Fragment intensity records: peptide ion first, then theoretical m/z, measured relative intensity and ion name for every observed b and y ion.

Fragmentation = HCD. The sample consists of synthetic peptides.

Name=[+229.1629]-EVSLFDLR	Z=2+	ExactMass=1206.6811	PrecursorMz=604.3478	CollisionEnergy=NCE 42
175.119 : 250 = y1
288.203 : 1000 = y2
359.213 : 200 = b1
403.230 : 10 = y3
458.281 : 90 = b2
545.313 : 140 = b3
658.397 : 90 = b4
750.414 : 10 = y6
805.466 : 20 = b5
849.483 : 30 = y7
920.493 : 110 = b6
//

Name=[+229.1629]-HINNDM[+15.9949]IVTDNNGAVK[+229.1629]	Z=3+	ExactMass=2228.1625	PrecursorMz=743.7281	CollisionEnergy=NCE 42
297.682 : 120 = b3++
354.703 : 100 = b4++
367.229 : 270 = b1
376.276 : 400 = y1
412.217 : 1000 = b5++
475.344 : 250 = y2
480.313 : 180 = b2
485.734 : 300 = b6++
546.381 : 70 = y3
594.356 : 70 = b3
603.403 : 180 = y4
708.399 : 50 = b4
717.446 : 40 = y5
823.426 : 240 = b5
831.489 : 20 = y6
946.516 : 20 = y7
970.461 : 90 = b6
1047.563 : 30 = y8
1083.545 : 20 = b7
//

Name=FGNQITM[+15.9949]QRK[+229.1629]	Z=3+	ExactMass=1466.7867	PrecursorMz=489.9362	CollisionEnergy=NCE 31
205.097 : 310 = b2
266.692 : 40 = y2++
319.140 : 120 = b3
330.721 : 70 = y3++
376.276 : 370 = y1
404.239 : 120 = y4++
447.199 : 80 = b4
454.763 : 950 = y5++
511.305 : 950 = y6++
575.334 : 390 = y7++
632.356 : 590 = y8++
660.866 : 1000 = y9++
//

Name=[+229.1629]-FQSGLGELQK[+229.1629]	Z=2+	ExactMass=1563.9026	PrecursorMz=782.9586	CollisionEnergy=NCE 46
376.276 : 470 = y1
377.239 : 1000 = b1
504.334 : 250 = y2
505.297 : 620 = b2
592.329 : 360 = b3
617.418 : 160 = y3
649.351 : 590 = b4
746.461 : 40 = y4
762.435 : 190 = b5
803.482 : 90 = y5
819.456 : 290 = b6
916.567 : 20 = y6
948.499 : 240 = b7
973.588 : 30 = y7
1060.620 : 30 = y8
1061.583 : 30 = b8
//

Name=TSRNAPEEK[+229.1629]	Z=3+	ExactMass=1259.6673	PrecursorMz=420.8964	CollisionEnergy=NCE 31
230.119 : 20 = b4++
265.638 : 140 = b5++
314.164 : 210 = b6++
345.188 : 80 = b3
366.210 : 240 = y4++
376.276 : 800 = y1
378.685 : 30 = b7++
459.231 : 300 = b4
505.318 : 980 = y2
530.268 : 1000 = b5
536.801 : 70 = y7++
580.317 : 200 = y8++
627.321 : 20 = b6
634.361 : 550 = y3
731.414 : 140 = y4
756.363 : 170 = b7
//

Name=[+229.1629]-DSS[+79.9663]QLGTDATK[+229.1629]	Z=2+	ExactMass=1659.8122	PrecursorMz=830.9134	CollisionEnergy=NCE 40
345.197 : 1000 = b1
376.276 : 410 = y1
432.229 : 160 = b2
477.323 : 210 = y2
548.361 : 570 = y3
663.387 : 110 = y4
764.435 : 80 = y5
821.457 : 190 = y6
934.541 : 100 = y7
//

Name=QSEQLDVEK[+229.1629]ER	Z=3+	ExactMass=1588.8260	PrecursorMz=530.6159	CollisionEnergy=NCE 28
175.119 : 148 = y1
216.098 : 74 = b2
345.140 : 111 = b3
395.735 : 222 = y4++
445.269 : 370 = y5++
502.782 : 1000 = y6++
559.324 : 556 = y7++
623.354 : 222 = y8++
687.875 : 259 = y9++
731.391 : 222 = y10++
//

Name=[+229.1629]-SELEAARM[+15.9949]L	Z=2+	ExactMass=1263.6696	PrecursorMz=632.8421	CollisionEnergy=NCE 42
132.102 : 70 = y1
279.137 : 50 = y2
317.202 : 320 = b1
446.245 : 710 = b2
493.777 : 480 = b7++
506.276 : 20 = y4
559.329 : 540 = b3
567.295 : 40 = b8++
577.313 : 70 = y5
688.371 : 1000 = b4
759.409 : 620 = b5
830.446 : 370 = b6
//

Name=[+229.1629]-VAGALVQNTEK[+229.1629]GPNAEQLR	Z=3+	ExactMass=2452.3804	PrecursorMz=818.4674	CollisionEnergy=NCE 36
175.119 : 790 = y1
288.203 : 120 = y2
329.239 : 990 = b1
400.276 : 450 = b2
416.262 : 400 = y3
457.297 : 340 = b3
528.334 : 890 = b4
545.304 : 90 = y4
616.341 : 130 = y5
621.362 : 340 = y9++
641.418 : 1000 = b5
685.883 : 90 = y10++
730.384 : 40 = y6
736.407 : 120 = y11++
740.487 : 480 = b6
785.472 : 210 = b11++
793.428 : 100 = y12++
813.983 : 120 = b12++
827.437 : 210 = y7
857.458 : 110 = y13++
862.509 : 10 = b13++
868.545 : 150 = b7
884.458 : 430 = y8
906.992 : 90 = y14++
919.530 : 70 = b14++
955.049 : 50 = b15++
963.534 : 60 = y15++
982.588 : 70 = b8
999.052 : 40 = y16++
1019.570 : 110 = b16++
1027.563 : 120 = y17++
1063.082 : 230 = y18++
1083.600 : 90 = b17++
1140.142 : 140 = b18++
1212.679 : 60 = b10
1241.716 : 110 = y9
1370.759 : 60 = y10
1471.807 : 50 = y11
1585.850 : 60 = y12
1713.908 : 40 = y13
1812.977 : 20 = y14
//

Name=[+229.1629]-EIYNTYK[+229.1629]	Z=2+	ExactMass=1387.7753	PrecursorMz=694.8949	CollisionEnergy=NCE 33
359.213 : 1000 = b1
376.276 : 510 = y1
472.297 : 620 = b2
539.339 : 300 = y2
635.360 : 310 = b3
640.387 : 280 = y3
749.403 : 240 = b4
754.430 : 370 = y4
850.451 : 180 = b5
917.493 : 480 = y5
1013.514 : 110 = b6
1030.577 : 320 = y6
//

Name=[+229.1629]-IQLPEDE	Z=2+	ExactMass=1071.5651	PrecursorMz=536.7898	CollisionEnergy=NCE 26
148.060 : 130 = y1
263.087 : 280 = y2
343.254 : 20 = b1
471.313 : 220 = b2
489.183 : 340 = y4
584.397 : 1000 = b3
602.267 : 10 = y5
810.492 : 440 = b5
925.519 : 210 = b6
//

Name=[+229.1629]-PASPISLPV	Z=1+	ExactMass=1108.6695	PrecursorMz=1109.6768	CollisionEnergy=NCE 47
215.139 : 170 = y2
327.223 : 110 = b1
398.260 : 1000 = b2
485.292 : 880 = b3
582.345 : 60 = b4
695.429 : 130 = b5
782.461 : 50 = b6
//